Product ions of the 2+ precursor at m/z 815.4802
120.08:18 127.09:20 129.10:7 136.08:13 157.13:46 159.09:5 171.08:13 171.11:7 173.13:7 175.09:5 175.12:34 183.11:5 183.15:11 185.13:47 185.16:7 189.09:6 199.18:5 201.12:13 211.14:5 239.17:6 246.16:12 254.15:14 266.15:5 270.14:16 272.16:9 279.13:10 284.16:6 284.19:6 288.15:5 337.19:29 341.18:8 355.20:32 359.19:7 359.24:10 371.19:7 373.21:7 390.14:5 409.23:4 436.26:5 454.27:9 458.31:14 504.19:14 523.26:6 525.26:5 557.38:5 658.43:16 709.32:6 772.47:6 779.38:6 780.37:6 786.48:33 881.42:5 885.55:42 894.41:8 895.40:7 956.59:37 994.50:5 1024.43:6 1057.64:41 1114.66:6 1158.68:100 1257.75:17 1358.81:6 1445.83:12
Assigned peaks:
* 175.12 = y1
* 246.16 = y2
* 359.24 = y3
* 458.31 = y4
* 557.38 = y5
* 658.43 = y6
* 786.48 = y7
* 885.55 = y8
* 956.59 = y9
* 1057.64 = y10
* 1158.68 = y11
* 1257.75 = y12
* 1358.81 = y13
* 1445.83 = y14
* 185.13 = b2
* 272.16 = b3
* 373.21 = b4
* 254.15 = b3-H2O
* 355.20 = b4-H2O
* 454.27 = b5-H2O
* 157.13 = a2
* 171.08 = int. ST-H2O
* 171.11 = int. AV
* 173.13 = int. IS-CO
* 183.11 = int. IS-H2O
* 189.09 = int. ST
* 201.12 = int. IS
* 270.14 = int. STV-H2O
* 288.15 = int. STV
First choice: AISTVTTAVQTVVIAR - very strong, 99%
Molecular formula: C71H128N20O23; Calculated mass: 1628.9461 Da; Precursor error: -0.2 ppm; Intensity explained: 69%; Bonds covered: 14 of 15; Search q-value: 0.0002; Source protein: Branched-chain-amino-acid aminotransferase-like protein 2 (PTSG_01694, F2TYP0); Species: Salpingoeca rosetta; Neutral mass: 1628.946 Da

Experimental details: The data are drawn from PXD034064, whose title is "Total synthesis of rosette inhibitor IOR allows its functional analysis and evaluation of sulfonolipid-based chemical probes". Protein cleavage by trypsin.